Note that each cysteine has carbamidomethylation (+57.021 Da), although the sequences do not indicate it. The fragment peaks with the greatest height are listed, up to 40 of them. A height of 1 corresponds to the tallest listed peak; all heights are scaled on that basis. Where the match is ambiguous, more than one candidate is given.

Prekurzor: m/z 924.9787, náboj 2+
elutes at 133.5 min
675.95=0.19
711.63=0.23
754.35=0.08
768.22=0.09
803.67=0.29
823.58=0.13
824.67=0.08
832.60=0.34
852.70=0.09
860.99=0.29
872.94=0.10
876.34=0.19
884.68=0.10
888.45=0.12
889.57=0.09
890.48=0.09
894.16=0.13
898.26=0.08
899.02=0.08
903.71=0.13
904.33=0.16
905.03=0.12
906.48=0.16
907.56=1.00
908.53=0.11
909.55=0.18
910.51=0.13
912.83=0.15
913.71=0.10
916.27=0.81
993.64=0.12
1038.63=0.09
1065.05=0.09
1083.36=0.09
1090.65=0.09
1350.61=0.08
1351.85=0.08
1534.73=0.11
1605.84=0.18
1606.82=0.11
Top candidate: NAPAIIFIDELDAIAPK with a potassium ion in place of a proton (+37.956 Da) (unlocalised), 0.40
Peak identities: {"832.60": "y_15²⁺", "1350.61": "b_12", "1534.73": "b_14 +AI", "1605.84": "b_15 +A", "876.34": "y_8-H2O", "823.58": "b_8-NH3 or y_15-H2O²⁺", "916.27": "parent-H2O²⁺", "1606.82": "b_15 13C"}

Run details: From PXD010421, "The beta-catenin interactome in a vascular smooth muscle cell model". organism=Rattus norvegicus. Cleavage enzyme: trypsin. Instrument: LTQ Orbitrap Elite (fragmentation by CID). Fragments were measured at unit resolution, so match them within 0.5 m/z.